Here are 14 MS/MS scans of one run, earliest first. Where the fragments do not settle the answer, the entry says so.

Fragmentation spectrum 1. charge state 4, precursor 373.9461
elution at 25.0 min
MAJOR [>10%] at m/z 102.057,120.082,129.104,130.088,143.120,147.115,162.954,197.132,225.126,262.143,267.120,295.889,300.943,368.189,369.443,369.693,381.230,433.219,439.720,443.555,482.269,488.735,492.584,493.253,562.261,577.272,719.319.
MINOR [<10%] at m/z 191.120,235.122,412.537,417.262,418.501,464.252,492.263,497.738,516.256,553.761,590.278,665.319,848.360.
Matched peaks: 147.115 y1 +K, 262.143 y2 +D, 433.219 y7(2+), 497.738 y8(2+) +E, 562.261 y9(2+) +E, 129.104 y1-H2O, 130.088 y1-NH3, 488.735 y8-H2O(2+), 225.126 b2-NH3, 482.269 b4-NH3, 665.319 b11-NH3(2+), 369.443 precursor-H2O(4+), 369.693 precursor-NH3(4+), 102.057 immonium E, 120.082 immonium F
Peptide matches:
1. QLKEEGERNFDK (prob. 90%)
Modified residues: none; Error: +15.7 ppm

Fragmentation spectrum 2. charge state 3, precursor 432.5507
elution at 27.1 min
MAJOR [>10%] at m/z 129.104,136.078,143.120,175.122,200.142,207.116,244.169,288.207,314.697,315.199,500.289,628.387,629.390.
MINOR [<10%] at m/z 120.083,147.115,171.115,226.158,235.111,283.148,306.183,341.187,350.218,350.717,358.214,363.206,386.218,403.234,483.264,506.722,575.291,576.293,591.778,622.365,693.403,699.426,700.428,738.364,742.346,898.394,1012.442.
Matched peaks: 147.115 y1 +K, 244.169 y2 +P, 358.214 y3 +N, 738.364 y6 +DQH, 898.394 y7 +C[+57.0215], 1012.442 y8 +N, 506.722 y8(2+), 591.778 y10(2+) +GL, 171.115 b2 +IG, 129.104 y1-H2O, 226.158 y2-H2O, 341.187 y3-NH3, 143.120 a2
Peptide matches:
1. IGLNC[+57.0215]DQHNPK (prob. 90%)
Modified residues: carbamidomethylation on C5; Error: +16.5 ppm

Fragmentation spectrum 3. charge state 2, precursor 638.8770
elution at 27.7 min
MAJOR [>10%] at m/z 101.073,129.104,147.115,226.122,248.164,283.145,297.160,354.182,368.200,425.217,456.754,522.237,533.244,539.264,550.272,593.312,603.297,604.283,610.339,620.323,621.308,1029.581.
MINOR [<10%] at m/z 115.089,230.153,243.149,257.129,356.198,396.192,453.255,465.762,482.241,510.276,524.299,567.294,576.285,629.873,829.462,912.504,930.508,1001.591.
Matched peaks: 147.115 y1 +K, 248.164 y2 +T, 829.462 b9, 930.508 b10 +T, 465.762 b10(2+), 1029.581 b11 +V, 129.104 y1-H2O, 230.153 y2-H2O, 912.504 b10-H2O, 456.754 b10-H2O(2+), 1001.591 a11, 629.873 precursor-H2O(2+)
Peptide matches:
1. RGVGTTGTVTVTK (prob. 90%)
Modified residues: none; Error: +19.4 ppm

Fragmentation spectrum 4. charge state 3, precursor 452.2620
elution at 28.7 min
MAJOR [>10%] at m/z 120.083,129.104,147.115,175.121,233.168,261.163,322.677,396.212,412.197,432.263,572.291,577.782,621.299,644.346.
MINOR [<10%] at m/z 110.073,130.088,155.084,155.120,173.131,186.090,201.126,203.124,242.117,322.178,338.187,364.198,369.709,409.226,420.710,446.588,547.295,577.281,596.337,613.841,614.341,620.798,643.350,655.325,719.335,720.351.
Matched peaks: 147.115 y1 +K, 613.841 y11(2+), 130.088 y1-NH3, 110.073 immonium H, 120.083 immonium F, 614.341 y11(2+) 13C
Peptide matches:
1. KGPFADDHLVKK (prob. 60%)

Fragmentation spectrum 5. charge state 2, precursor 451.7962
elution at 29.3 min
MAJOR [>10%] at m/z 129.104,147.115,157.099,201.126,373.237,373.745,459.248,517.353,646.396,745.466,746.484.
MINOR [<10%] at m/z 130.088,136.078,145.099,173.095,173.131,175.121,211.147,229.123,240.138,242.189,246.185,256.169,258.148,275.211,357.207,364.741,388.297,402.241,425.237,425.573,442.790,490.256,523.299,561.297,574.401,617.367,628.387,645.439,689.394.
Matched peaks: 147.115 y1 +K, 275.211 y2 +K, 388.297 y3 +L, 574.401 y5 +SV, 645.439 y6 +A, 746.484 y7 +T, 373.745 y7(2+), 157.099 b2 +GV, 258.148 b3 +T, 130.088 y1-NH3, 364.741 y7-H2O(2+), 240.138 b3-H2O, 129.104 a2, 442.790 precursor-H2O(2+), 145.099 internal TA-CO, 173.095 internal TA, 173.131 internal VT-CO, 201.126 internal VT, 242.189 internal LK
Peptide matches:
1. GVTASVLKK (prob. 99%)
Modified residues: none; Error: +20.1 ppm

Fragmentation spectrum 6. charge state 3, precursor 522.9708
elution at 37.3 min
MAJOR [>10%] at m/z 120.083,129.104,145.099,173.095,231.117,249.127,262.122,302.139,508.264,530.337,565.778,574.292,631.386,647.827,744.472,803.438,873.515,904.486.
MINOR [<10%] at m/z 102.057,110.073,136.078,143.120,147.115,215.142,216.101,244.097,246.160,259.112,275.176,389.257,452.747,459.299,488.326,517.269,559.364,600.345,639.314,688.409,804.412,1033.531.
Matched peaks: 246.160 y2 +AR, 804.412 y7, 143.120 a2, 110.073 immonium H, 120.083 immonium F
Peptide matches:
1. LGHTIIKPFQADAR (prob. 60%)

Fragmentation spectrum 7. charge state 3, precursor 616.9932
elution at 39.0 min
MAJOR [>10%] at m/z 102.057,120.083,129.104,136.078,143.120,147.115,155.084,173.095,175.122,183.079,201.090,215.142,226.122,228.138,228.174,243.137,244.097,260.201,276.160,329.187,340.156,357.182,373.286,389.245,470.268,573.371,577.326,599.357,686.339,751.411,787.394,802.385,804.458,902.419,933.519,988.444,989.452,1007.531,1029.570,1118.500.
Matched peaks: 147.115 y1 +K, 260.201 y2 +L, 577.326 y5 +SET, 804.458 y7 +NI, 1029.570 y9 +PQ, 751.411 y13(2+), 201.090 b2 +EA, 129.104 y1-H2O, 183.079 b2-H2O, 802.385 b7-H2O, 102.057 a1, 173.095 a2, 120.083 immonium F
Peptide matches:
1. EAFSEKQPQNISETLK (prob. 90%)
Modified residues: none; Error: +16.9 ppm

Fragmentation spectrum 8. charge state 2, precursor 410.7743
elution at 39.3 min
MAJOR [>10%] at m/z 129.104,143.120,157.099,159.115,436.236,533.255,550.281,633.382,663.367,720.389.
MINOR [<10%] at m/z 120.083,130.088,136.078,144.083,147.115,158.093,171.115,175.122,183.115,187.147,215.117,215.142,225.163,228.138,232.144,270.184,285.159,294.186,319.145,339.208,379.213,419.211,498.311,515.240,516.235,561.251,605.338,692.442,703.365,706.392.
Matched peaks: 147.115 y1 +K, 294.186 y2 +F, 692.442 y6, 130.088 y1-NH3, 183.115 b2-NH3, 120.083 immonium F
Peptide matches:
1. KALTLFK (prob. 90%)
Modified residues: none; Error: +14.9 ppm

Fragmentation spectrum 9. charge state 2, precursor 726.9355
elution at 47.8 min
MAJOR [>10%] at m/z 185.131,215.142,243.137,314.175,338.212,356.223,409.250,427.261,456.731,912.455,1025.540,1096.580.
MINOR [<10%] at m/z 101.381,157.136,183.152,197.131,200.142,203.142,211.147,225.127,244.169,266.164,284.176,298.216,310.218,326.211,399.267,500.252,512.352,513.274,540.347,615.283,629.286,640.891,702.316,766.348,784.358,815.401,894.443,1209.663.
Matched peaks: 244.169 y2 +PK, 640.891 y12(2+), 1209.663 b12, 326.211 y3-NH3, 540.347 y5-NH3, 356.223 y7-H2O(2+)
Peptide matches:
1. ATPLQVNTATIVPK (prob. 60%)

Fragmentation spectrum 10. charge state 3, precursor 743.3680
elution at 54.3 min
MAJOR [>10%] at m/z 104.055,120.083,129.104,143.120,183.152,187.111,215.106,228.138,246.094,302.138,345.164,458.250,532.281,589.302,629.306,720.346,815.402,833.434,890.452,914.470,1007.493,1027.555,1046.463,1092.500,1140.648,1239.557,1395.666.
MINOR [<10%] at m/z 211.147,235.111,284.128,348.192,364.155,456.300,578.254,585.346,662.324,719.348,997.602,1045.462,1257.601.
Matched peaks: 348.192 y4, 532.281 y6 +PS, 589.302 y7 +G, 720.346 y8 +M, 833.434 y9 +I, 890.452 y10 +G, 1007.493 y20(2+), 215.106 b2 +DV, 302.138 b3 +S, 578.254 b5 +FE, 1092.500 b10, 1395.666 b13 +FVG, 129.104 y1-H2O, 284.128 b3-H2O, 187.111 a2, 235.111 internal SF, 364.155 internal SFE, 104.055 immonium M, 120.083 immonium F
Peptide matches:
1. DVSFEVDKGDFVGIMGPSGSGK (prob. 99%)
Modified residues: none; Error: +15.9 ppm

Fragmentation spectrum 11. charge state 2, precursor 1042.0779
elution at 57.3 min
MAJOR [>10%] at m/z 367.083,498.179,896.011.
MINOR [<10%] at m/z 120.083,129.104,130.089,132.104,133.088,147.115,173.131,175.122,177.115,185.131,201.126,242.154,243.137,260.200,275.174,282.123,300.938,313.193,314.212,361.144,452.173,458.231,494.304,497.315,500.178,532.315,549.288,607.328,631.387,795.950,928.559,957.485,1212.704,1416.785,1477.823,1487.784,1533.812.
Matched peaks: 147.115 y1 +K, 275.174 y3 +AG, 1487.784 y14, 185.131 b2 +AI, 313.193 b3 +Q, 497.315 b5 +IA, 129.104 y1-H2O, 130.089 y1-NH3
Peptide matches:
1. AIQIAVSEAQEDDVILIAGK (prob. 90%)
Modified residues: none; Error: +9.8 ppm

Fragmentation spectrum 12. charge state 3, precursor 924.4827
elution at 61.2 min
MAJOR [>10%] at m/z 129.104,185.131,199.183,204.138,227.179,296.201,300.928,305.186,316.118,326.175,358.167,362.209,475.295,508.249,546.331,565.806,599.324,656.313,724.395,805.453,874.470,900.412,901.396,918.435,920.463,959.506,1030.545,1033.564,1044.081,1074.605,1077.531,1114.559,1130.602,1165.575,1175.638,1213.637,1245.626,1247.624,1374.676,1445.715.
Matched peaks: 204.138 y2 +GK, 305.186 y3 +T, 362.209 y4 +G, 475.295 y5 +I, 546.331 y6 +A, 920.463 y9 +DC[+57.0215]V, 1130.602 y11 +PL, 565.806 y11(2+), 1245.626 y12 +D, 1374.676 y13 +E, 1445.715 y14 +A, 227.179 b2 +LI, 918.435 b8, 1114.559 b10 +PV, 1213.637 b11 +V, 129.104 y1-H2O, 296.201 b3-H2O, 199.183 a2, 185.131 internal IA, 316.118 internal AED, 326.175 internal DPL, 656.313 internal PLDC[+57.0215]VA
Peptide matches:
1. LISEETNMPVVIAEDPLDC[+57.0215]VAIGTGK (prob. 99%)
Modified residues: carbamidomethylation on C19; Error: +17.8 ppm

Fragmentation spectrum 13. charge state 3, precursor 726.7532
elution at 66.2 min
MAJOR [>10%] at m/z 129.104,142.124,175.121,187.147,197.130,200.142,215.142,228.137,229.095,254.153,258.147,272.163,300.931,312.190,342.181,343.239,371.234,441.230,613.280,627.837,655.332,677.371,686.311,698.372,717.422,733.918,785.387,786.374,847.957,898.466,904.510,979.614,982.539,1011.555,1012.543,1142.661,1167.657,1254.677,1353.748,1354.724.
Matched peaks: 175.121 y1 +R, 441.230 y3 +EH, 686.311 y5 +NM, 785.387 y6 +V, 898.466 y7 +L, 1011.555 y8 +L, 1254.677 y11 +SGV, 627.837 y11(2+), 1353.748 y12 +V, 677.371 y12(2+), 733.918 y13(2+) +L, 847.957 y15(2+) +NN, 904.510 y16(2+) +L, 982.539 y18(2+) +GV, 215.142 b2 +LT, 272.163 b3 +G, 371.234 b4 +V, 1167.657 b12, 197.130 b2-H2O, 254.153 b3-H2O, 187.147 a2, 343.239 a4, 200.142 internal LN-CO, 228.137 internal LN, 229.095 internal NN, 258.147 internal TGV, 342.181 internal LNN
Peptide matches:
1. LTGVLNNLVSGVLLVNMEHR (prob. 99%)
Modified residues: none; Error: +17.8 ppm

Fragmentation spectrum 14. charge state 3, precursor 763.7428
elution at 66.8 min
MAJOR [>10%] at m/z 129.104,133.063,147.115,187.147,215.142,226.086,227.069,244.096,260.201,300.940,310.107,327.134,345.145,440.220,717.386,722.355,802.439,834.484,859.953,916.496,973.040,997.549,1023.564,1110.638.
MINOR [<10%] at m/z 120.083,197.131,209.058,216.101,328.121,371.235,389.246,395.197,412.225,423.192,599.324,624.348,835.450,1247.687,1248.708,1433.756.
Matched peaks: 147.115 y1 +K, 260.201 y2 +L, 389.246 y3 +E, 834.484 y7, 997.549 y8 +Y, 1110.638 y9 +I, 1247.687 y10 +H, 624.348 y10(2+), 1433.756 y12 +GE, 717.386 y12(2+), 802.439 y14(2+) +GL, 859.953 y15(2+) +D, 916.496 y16(2+) +I, 973.040 y17(2+) +I, 1023.564 y18(2+) +T, 244.096 b2 +DQ, 345.145 b3 +T, 129.104 y1-H2O, 371.235 y3-H2O, 226.086 b2-H2O, 227.069 b2-NH3, 327.134 b3-H2O, 328.121 b3-NH3, 440.220 b4-H2O, 216.101 a2, 187.147 internal TI-CO, 197.131 internal TI-H2O, 215.142 internal TI, 120.083 immonium F
Peptide matches:
1. DQTIIDGLGEHIYANFLELK (prob. 99%)
Modified residues: none; Error: +16.5 ppm

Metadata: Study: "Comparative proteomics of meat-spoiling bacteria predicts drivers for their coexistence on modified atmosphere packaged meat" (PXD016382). Protease for the digest: trypsin. Measured on Q Exactive HF-X (HCD).